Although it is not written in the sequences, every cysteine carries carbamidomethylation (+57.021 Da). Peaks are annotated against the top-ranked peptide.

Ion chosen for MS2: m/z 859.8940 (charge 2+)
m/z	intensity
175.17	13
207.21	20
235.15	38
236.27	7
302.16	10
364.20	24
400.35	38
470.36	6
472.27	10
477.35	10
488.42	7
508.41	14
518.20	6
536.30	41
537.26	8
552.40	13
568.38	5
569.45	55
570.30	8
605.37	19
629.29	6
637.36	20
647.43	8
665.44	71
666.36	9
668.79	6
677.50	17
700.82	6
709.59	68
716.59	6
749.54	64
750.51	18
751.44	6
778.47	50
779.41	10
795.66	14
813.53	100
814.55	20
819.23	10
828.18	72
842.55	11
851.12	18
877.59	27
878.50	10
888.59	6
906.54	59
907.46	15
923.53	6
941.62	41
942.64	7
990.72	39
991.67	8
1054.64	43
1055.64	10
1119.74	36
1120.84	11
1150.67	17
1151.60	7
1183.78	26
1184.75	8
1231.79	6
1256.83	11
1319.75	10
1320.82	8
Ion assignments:
ion	m/z
y1 +R	175.17
y4 +PAE	472.27
y5 +P	569.45
y6 +M(ox)	716.59
y7 +P	813.53
y8 +Q	941.62
y9 +L	1054.64
y10 +E	1183.78
y12^2 +PH	709.59
b3 +(fo)-SGE	302.16
b5 +PH	536.30
b6 +E	665.44
b7 +L	778.47
b8 +Q	906.54
b10 +PM(ox)	1150.67
y5-17	552.40
y8-18	923.53
b5-18	518.20
b6-18	647.43
b8-18	888.59
a5	508.41
a6	637.36
p-18^2	851.12
b5 13C	537.26
y5 13C	570.30
b6 13C	666.36
b7 13C	779.41
y7 13C	814.55
b8 13C	907.46
y8 13C	942.64
y9 13C	1055.64
b10 13C	1151.60
y10 13C	1184.75
Sequences that fit:
1. (fo)-SGEPHELQPM(ox)PPAER, 0.80
Neutral mass: 1717.773 Da

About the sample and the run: Digestion was done with trypsin. Ions fragmented via HCD. MS2 resolution: low (0.5 m/z tolerance).